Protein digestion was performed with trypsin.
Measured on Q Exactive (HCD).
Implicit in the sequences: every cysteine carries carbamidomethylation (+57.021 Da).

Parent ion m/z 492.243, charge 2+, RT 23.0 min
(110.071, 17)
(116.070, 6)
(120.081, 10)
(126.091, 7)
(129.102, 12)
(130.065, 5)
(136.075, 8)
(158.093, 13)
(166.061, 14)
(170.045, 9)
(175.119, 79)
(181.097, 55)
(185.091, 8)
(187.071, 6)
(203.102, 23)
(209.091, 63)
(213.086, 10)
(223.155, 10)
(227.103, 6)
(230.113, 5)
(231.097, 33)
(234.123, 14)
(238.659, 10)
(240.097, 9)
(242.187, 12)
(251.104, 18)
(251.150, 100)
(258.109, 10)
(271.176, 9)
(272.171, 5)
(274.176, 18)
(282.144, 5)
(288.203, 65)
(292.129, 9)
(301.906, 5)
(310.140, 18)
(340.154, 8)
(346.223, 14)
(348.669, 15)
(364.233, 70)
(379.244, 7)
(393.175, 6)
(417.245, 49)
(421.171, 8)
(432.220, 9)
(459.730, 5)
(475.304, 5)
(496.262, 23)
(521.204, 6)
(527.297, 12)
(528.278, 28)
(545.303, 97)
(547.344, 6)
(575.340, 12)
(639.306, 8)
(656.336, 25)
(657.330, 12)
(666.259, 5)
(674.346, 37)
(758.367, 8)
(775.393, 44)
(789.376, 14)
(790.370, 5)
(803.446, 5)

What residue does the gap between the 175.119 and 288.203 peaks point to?
Gap: 113.084 | Match: leucine or isoleucine (L/I) | Residue mass: 113.084

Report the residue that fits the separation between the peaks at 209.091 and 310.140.
The gap amounts to 101.049; the matching residue is threonine (T) at residue mass 101.048.

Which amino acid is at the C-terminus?
R, that is, arginine.

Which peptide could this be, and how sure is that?
[-17.0265]-QPTEQELR
Est. probability: 99%

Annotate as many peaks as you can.
545.303 → y4
175.119 → y1
288.203 → y2
209.091 → b2
181.097 → a2
417.245 → y3
775.393 → y6
674.346 → y5
231.097 → internal TE
528.278 → y4-NH3
656.336 → y5-H2O
203.102 → internal TE-CO
310.140 → b3
158.093 → y1-NH3
527.297 → y4-H2O
213.086 → internal TE-H2O
258.109 → internal EQ
271.176 → y2-NH3
240.097 → internal EQ-H2O
292.129 → b3-H2O
421.171 → b4-H2O
758.367 → y6-NH3
282.144 → a3
230.113 → internal EQ-CO

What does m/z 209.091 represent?
That peak, m/z 209.091, is b2: the first 2 residues (QP), charge 1+.

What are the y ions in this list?
y1, y2, y3, y4, y5 and y6.

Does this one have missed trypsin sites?
No, none.